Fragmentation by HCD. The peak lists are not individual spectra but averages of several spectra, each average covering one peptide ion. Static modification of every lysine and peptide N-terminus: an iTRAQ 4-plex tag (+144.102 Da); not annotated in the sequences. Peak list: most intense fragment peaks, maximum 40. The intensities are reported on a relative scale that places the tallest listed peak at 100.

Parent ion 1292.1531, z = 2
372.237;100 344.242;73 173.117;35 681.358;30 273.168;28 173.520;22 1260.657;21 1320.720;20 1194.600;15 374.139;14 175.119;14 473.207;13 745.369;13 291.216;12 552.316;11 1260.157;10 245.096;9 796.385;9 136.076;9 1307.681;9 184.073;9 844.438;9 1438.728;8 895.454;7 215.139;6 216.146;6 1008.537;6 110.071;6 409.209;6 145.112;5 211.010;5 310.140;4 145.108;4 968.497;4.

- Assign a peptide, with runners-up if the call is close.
  - AGVPM[+15.9949]EVMGLMLGEIVDEYTIR: 99%

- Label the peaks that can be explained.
  175.119 is y1 | 552.316 is y4 | 681.358 is y5 | 796.385 is y6 | 895.454 is y7 | 1008.537 is y8 | 1194.600 is y10 | 1307.681 is y11 | 1438.728 is y12 | 216.146 is b1 | 273.168 is b2 | 372.237 is b3 | 745.369 is b6 | 844.438 is b7 | 968.497 is b9-CH4SO | 344.242 is a3 | 1260.157 is precursor-CH4SO++ | 215.139 is TI internal | 245.096 is PM[+15.9949] internal | 374.139 is PM[+15.9949]E internal | 473.207 is VPM[+15.9949]E internal | 136.076 is Imm-Y | 145.108 is intact tag | 1260.657 is precursor-CH4SO++ iso1

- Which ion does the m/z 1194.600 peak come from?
  For m/z 1194.600, the assignment is y10: the last 10 residues (GEIVDEYTIR), charge 1+.

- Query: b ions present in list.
  b1, b2, b3, b6 and b7.

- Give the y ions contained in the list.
  y1, y4, y5, y6, y7, y8, y10, y11 and y12.